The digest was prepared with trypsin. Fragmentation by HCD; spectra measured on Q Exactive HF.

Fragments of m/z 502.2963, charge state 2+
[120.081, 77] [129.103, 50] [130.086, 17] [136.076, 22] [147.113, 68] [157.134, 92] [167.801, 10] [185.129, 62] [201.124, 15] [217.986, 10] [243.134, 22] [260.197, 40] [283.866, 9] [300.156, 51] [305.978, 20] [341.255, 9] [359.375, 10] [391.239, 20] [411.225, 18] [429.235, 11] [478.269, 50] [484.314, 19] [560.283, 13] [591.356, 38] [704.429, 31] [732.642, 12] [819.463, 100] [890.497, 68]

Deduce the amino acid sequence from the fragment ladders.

The neutral mass calculated from the precursor m/z 502.2963 and charge 2+ is 1002.578 Da.

y fragments, read from the C-terminus, starting with one water and one proton (19.018):
y1 147.113: +128.095 = K
y2 260.197: +113.084 = L/I
y3 391.239: +131.042 = M
y4 478.269: +87.030 = S
y5 591.356: +113.087 = L/I
y6 704.429: +113.073 = L/I
y7 819.463: +115.034 = D
y8 890.497: +71.034 = A
End of the y ladder to MH+: 113.09 = L/I

Stepping through the b ions from the N-terminus, beginning from a proton (1.007):
b2 185.129: +184.122 = possibly A + L/I (order not shown)
b3 300.156: +115.027 = D

Matched to IADLISMIK, 1002.578 Da calc. Note that the steps do not separate L from I.

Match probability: 99%
Peak annotations:
y1-H2O: 129.103
y1-NH3: 130.086
y1: 147.113
a2: 157.134
b2: 185.129
internal IS: 201.124
y2: 260.197
b3: 300.156
y3: 391.239
internal DLIS: 429.235
y4: 478.269
y5: 591.356
y6: 704.429
y7: 819.463
y8: 890.497